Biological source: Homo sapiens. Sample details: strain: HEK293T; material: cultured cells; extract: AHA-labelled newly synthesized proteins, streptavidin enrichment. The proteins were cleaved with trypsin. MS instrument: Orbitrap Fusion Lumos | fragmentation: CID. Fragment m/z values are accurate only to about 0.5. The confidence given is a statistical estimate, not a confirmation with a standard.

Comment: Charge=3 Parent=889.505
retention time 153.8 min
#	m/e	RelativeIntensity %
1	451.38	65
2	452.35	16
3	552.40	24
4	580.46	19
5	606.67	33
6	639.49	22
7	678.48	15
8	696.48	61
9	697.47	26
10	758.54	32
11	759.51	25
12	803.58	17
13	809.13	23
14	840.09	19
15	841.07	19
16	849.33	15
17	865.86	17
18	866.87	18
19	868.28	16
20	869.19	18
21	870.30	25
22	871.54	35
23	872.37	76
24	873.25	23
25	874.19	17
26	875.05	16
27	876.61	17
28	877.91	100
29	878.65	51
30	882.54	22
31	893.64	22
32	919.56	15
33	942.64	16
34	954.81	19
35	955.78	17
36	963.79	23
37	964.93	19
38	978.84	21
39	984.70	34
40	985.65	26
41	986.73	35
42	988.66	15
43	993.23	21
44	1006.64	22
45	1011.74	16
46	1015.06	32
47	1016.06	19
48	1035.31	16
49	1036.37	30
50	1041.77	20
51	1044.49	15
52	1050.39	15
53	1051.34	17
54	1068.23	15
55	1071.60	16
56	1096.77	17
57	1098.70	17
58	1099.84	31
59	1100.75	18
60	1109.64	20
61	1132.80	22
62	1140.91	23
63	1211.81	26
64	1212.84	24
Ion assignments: {"y1": 451.38, "y2": 552.40, "y3": 639.49, "y4": 696.48, "y5": 882.54, "b5": 758.54, "b6": 871.54, "b7": 984.70, "b8": 1098.70, "b9": 1211.81, "b9²⁺": 606.67, "b18-H2O²⁺": 1099.84, "y1 iso1": 452.35, "y4 iso1": 697.47, "b7 iso1": 985.65, "b9 iso1": 1212.84}
Rank 1: (+304.21)-AIIGVLLNLTNDNEWGSTK(+304.21)
Match probability: 0.99
Mods: a TMTpro tag on the N-terminus and a TMTpro tag on K19 | Chemical formula: C107[13C]14H198N26[15N]4O36 | Share of listed intensity explained: 31% | Source protein: Wings apart-like protein homolog (WAPL, Q7Z5K2) | Protein positions: 932-950 | Taxon: Homo sapiens | Neutral mass: 2665.493 Da